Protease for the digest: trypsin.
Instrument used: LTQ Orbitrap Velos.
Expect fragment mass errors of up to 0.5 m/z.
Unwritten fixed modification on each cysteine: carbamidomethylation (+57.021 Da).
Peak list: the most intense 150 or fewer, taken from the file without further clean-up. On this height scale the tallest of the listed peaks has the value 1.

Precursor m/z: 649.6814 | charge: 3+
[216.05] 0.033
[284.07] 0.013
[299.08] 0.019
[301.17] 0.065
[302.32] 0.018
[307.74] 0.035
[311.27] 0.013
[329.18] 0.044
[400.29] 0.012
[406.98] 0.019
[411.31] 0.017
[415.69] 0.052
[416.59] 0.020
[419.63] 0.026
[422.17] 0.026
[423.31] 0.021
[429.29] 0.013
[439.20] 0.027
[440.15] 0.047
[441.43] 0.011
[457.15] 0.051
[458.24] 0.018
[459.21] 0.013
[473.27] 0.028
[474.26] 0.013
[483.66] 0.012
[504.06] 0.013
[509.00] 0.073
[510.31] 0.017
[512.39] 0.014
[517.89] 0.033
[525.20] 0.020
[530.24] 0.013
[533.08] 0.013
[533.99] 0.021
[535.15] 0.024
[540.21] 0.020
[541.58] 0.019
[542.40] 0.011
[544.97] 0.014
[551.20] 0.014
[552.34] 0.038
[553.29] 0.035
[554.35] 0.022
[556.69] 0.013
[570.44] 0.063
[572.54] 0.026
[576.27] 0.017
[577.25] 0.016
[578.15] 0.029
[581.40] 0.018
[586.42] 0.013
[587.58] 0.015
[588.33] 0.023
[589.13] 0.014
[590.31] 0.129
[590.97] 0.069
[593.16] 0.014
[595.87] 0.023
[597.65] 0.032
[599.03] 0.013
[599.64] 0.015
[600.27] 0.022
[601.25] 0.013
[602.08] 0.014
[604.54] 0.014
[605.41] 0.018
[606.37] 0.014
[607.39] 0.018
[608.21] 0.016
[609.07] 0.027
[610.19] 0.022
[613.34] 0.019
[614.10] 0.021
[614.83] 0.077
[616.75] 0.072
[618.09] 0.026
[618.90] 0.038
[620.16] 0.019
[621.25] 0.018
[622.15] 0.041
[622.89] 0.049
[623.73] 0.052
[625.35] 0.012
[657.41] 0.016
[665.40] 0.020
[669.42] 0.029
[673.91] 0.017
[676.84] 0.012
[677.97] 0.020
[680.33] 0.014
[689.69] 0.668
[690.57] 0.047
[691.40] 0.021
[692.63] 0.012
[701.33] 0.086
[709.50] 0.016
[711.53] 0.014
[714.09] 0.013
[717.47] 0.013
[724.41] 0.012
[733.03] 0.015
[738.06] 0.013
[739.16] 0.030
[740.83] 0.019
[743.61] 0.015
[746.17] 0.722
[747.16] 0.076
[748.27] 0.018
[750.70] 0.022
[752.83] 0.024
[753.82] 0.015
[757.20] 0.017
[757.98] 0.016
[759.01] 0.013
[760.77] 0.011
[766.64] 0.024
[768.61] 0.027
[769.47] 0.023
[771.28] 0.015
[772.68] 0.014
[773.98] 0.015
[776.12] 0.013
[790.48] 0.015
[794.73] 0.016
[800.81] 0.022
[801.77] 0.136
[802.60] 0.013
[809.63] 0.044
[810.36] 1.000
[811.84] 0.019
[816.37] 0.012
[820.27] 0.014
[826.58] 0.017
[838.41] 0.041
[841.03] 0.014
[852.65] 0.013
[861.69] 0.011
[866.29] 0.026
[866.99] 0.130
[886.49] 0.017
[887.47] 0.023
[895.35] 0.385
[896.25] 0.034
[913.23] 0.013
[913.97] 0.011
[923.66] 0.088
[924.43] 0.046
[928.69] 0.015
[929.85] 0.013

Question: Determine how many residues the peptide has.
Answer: 18 residues long.

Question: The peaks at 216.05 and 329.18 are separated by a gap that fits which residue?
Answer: A gap of 113.13 fits leucine or isoleucine (L/I), residue mass 113.08.

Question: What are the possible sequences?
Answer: TGGLQLVVYADTDSVRPR
Estimated confidence: 0.99
Other candidates: n/a

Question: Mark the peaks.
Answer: {"590.31": "y10++", "689.69": "y12++", "746.17": "y13++", "810.36": "y14++", "895.35": "y16++", "923.66": "y17++", "216.05": "b3", "329.18": "b4", "570.44": "b6", "669.42": "b7", "768.61": "b8"}

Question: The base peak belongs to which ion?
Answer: That's y14++ at m/z 810.36, in other words the last 14 residues (QLVVYADTDSVRPR), charge 2+.

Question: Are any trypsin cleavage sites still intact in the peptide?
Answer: Missed cleavages: none.

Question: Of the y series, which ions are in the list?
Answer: y10, y12, y13, y14, y16 and y17.

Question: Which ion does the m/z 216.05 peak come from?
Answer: That peak, m/z 216.05, is b3: the first 3 residues (TGG), charge 1+.